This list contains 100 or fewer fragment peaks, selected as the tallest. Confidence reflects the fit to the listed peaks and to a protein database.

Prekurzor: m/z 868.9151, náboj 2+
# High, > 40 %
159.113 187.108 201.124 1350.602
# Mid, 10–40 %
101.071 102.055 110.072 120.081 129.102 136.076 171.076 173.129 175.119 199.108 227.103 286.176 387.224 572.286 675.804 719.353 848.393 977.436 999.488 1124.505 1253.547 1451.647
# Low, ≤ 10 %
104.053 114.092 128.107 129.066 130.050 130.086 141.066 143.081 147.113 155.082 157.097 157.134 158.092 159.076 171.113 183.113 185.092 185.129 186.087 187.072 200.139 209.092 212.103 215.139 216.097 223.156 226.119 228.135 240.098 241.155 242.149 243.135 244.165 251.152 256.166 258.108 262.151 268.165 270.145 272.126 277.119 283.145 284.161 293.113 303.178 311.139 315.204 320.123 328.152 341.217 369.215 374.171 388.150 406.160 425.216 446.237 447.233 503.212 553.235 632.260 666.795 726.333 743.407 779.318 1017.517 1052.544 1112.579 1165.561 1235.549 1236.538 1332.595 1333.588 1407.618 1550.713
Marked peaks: {"y1": 175.119, "y2": 262.151, "y3": 425.216, "y4": 572.286, "y5": 719.353, "y6": 848.393, "y7": 977.436, "y8": 1124.505, "y9": 1253.547, "y10": 1350.602, "y10^2": 675.804, "y11": 1451.647, "y11^2": 726.333, "y12": 1550.713, "b2": 187.108, "b3": 286.176, "b4": 387.224, "y1-NH3": 158.092, "y9-H2O": 1235.549, "y10-H2O": 1332.595, "y10-H2O^2": 666.795, "b3-H2O": 268.165, "b4-H2O": 369.215, "a2": 159.113, "internal TP-CO": 171.113, "internal VT-CO": 173.129, "internal VT-H2O": 183.113, "internal TP": 199.108, "internal VT": 201.124, "internal PE-H2O": 209.092, "internal PE": 227.103, "internal EF": 277.119, "internal FY-CO": 283.145, "internal FY": 311.139, "internal TPE": 328.152, "internal PEF": 374.171, "internal EFE-H2O": 388.150, "internal EFE": 406.160, "internal PEFE": 503.212, "internal PEFEE": 632.260, "immonium E": 102.055, "immonium F": 120.081, "immonium Y": 136.076, "y10-H2O+i": 1333.588}
Ranked matches:
  SVVTPEFEEFFYSR, 0.99
Theoretical neutral mass: 1735.8094 Da
Explained intensity: 72%
Neutral mass: 1735.816 Da
Stretches of unproven order: S1-V2

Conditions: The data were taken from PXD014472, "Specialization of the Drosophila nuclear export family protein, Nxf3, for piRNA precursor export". Sample from Drosophila melanogaster. The study asks how piRNA precursors from dual-strand clusters in Drosophila ovaries are exported from the nucleus, and identifies Bootlegger and Nxf3 as required factors. Nxf3 was immunoprecipitated from wild-type ovaries and its co-purifying proteins were identified by mass spectrometry. Ovaries from about 100 w1118 flies lysed in RIPA buffer, Nxf3 immunoprecipitated with an antibody on protein A/G magnetic beads, trypsin-digested on beads, analysed on a Q Exactive HF and searched with SequestHT in Proteome Discoverer 2.2. The digestion used trypsin. Setup: Q Exactive HF, HCD.